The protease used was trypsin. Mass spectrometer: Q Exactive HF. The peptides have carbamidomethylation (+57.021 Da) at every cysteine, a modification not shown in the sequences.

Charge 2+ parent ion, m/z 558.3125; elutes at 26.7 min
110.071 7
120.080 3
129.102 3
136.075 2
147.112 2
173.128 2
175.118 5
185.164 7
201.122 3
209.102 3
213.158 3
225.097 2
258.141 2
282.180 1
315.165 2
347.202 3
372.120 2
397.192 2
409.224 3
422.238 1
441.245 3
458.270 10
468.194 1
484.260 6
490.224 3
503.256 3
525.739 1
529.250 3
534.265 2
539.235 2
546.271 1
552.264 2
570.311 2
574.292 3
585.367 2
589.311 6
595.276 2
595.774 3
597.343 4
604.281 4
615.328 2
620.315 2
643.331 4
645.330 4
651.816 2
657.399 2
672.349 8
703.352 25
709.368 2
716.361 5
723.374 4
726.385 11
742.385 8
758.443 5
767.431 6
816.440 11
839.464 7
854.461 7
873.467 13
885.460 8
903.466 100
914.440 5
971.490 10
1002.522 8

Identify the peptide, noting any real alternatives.
LVSLNMPVSR 99%

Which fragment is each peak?
m/z 175.118: y1
m/z 458.270: y4
m/z 589.311: y5
m/z 703.352: y6
m/z 816.440: y7
m/z 903.466: y8
m/z 213.158: b2
m/z 441.245: y4-NH3
m/z 885.460: y8-H2O
m/z 282.180: b3-H2O
m/z 185.164: a2
m/z 173.128: SL-CO internal
m/z 201.122: SL internal
m/z 315.165: SLN internal

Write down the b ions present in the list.
b2.